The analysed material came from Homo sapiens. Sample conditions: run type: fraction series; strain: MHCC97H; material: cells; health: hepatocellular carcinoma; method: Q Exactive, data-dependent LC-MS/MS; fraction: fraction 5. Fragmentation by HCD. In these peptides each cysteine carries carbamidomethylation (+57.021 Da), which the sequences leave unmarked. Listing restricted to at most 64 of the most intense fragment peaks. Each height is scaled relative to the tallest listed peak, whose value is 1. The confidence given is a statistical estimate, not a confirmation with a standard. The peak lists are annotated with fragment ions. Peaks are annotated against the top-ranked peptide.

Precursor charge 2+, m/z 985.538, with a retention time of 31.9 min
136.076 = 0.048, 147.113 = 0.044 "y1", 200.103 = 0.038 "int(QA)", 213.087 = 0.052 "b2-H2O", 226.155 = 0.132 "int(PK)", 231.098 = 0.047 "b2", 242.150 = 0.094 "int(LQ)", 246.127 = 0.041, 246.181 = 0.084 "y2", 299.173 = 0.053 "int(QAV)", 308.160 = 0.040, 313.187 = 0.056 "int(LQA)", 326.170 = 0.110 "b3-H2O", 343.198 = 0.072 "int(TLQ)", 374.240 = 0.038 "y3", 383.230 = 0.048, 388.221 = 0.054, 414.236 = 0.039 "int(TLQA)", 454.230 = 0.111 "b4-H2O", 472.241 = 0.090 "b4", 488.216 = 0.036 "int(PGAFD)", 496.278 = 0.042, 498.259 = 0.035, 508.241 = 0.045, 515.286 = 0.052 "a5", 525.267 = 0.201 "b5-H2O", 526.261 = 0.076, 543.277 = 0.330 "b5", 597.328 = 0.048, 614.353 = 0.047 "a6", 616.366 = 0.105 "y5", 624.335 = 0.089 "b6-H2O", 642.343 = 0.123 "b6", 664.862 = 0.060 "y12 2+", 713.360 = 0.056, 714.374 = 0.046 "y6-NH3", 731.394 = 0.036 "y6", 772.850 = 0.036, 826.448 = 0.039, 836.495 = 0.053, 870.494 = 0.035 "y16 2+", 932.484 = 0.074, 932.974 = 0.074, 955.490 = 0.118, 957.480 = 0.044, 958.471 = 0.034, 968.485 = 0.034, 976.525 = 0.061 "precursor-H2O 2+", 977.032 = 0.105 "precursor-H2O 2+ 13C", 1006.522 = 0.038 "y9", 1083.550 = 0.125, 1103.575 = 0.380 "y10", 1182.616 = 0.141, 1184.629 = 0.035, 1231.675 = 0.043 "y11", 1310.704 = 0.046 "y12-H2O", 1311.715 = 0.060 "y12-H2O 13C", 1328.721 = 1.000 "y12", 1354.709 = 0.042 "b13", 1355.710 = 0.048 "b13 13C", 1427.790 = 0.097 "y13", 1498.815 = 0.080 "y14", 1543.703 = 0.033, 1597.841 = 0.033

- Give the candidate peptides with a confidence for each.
  ETLQAVPKPGAFDLEQVK
Assignment confidence: 0.90

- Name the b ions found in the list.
  b2, b4, b5, b6 and b13.

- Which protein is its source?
  DNA-directed RNA polymerase, mitochondrial (POLRMT, O00411), residues 1206 to 1223.

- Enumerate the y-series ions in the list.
  y1, y2, y3, y5, y6, y9, y10, y11, y12, y13, y14 and y16.

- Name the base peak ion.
  The annotation at m/z 1328.721 is y12, which stands for the last 12 residues (PKPGAFDLEQVK), charge 1+.